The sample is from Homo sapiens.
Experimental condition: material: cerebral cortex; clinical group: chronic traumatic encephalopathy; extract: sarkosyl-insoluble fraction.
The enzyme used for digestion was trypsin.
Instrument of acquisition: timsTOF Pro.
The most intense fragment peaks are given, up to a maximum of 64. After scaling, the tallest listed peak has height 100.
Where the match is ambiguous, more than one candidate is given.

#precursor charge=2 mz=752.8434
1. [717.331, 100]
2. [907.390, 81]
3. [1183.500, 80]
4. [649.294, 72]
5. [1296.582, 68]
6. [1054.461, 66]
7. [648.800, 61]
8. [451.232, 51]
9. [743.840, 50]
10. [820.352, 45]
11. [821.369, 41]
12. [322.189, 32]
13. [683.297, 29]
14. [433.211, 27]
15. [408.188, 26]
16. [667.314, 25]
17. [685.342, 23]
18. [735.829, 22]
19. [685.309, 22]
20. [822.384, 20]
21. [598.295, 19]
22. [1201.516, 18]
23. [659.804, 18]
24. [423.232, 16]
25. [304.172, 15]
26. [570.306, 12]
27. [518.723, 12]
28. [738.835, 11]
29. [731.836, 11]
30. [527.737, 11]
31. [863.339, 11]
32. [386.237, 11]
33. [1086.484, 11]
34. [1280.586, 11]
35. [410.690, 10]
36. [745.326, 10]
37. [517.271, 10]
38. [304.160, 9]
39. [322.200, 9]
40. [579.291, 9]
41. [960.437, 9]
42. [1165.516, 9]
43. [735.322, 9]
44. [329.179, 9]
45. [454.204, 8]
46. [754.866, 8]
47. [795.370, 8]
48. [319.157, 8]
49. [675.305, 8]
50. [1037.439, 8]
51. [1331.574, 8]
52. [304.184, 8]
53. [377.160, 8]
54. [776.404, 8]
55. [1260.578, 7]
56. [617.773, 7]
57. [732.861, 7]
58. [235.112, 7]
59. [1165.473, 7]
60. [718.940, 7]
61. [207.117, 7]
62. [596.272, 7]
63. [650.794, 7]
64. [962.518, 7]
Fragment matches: 304.160 -> y2; 304.172 -> b3-H2O; 322.189 -> b3; 410.690 -> y6²⁺; 433.211 -> y3; 451.232 -> b4; 454.204 -> y7²⁺; 518.723 -> y8-H2O²⁺; 527.737 -> y8²⁺; 570.306 -> a5; 596.272 -> y4; 598.295 -> b5; 648.800 -> y10²⁺; 667.314 -> b6-H2O; 683.297 -> y5; 685.342 -> b6; 717.331 -> y11²⁺; 743.840 -> precursor-H2O²⁺; 820.352 -> y6; 822.384 -> b7; 907.390 -> y7; 1037.439 -> y8-NH3; 1054.461 -> y8; 1165.473 -> y9-H2O; 1183.500 -> y9; 1201.516 -> b10; 1296.582 -> y10
Call: AHLEFSHSYEER
ID confidence: almost certain
Modifications: none
Calculated mass: 1503.6743 Da
Precursor mass error: -1.3 ppm
Backbone bonds with an ion: 10 of 11
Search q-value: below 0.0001
Protein match: Protein ZNF365 (ZNF365, Q70YC5)
Neutral mass: 1503.672 Da
Stretches of unproven order: E11-R12